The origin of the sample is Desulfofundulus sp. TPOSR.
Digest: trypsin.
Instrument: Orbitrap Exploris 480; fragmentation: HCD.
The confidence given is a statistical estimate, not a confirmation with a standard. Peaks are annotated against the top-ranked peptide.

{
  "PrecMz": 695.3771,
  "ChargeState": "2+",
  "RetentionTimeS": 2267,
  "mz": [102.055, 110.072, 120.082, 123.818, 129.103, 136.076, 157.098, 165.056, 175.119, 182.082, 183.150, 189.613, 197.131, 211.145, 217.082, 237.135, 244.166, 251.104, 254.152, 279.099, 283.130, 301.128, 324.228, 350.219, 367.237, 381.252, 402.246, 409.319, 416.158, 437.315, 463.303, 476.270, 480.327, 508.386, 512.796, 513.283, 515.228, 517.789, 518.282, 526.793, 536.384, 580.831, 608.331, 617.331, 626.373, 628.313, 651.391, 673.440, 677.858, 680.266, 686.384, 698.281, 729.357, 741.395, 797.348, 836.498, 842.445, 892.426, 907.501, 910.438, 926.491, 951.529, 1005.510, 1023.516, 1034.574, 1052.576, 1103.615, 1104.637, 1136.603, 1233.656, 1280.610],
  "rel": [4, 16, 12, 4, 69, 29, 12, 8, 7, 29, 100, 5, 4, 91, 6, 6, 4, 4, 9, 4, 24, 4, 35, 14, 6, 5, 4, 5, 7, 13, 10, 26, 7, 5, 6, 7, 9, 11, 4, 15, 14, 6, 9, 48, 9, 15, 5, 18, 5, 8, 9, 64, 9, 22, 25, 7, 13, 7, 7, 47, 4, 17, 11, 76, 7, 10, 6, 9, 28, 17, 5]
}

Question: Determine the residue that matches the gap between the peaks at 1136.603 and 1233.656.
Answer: The peaks are 97.053 apart, matching proline (P) with residue mass 97.053.

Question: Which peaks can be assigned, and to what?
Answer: 182.082 -> y1 +Y, 283.130 -> y2 +T, 698.281 -> y5 +HYD, 797.348 -> y6 +V, 910.438 -> y7 +L, 1023.516 -> y8 +I, 1136.603 -> y9 +L, 1233.656 -> y10 +P, 617.331 -> y10^2+, 157.098 -> b2 +GV, 254.152 -> b3 +P, 367.237 -> b4 +L, 680.266 -> y5-18, 892.426 -> y7-18, 1005.510 -> y8-18, 608.331 -> y10-18^2+, 129.103 -> a2, 183.150 -> internal PL-28, 197.131 -> internal VP, 211.145 -> internal PL, 217.082 -> internal DT, 237.135 -> internal VH, 251.104 -> internal YD-28, 279.099 -> internal YD, 301.128 -> internal HY, 324.228 -> internal PLI, 350.219 -> internal LVH, 416.158 -> internal HYD, 437.315 -> internal PLIL, 463.303 -> internal ILVH, 513.283 -> internal LVHY, 515.228 -> internal VHYD, 536.384 -> internal PLILV, 673.440 -> internal PLILVH, 110.072 -> H immonium, 136.076 -> Y immonium

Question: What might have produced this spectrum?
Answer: GVPLILVHYDTY
Confidence: very high, 99%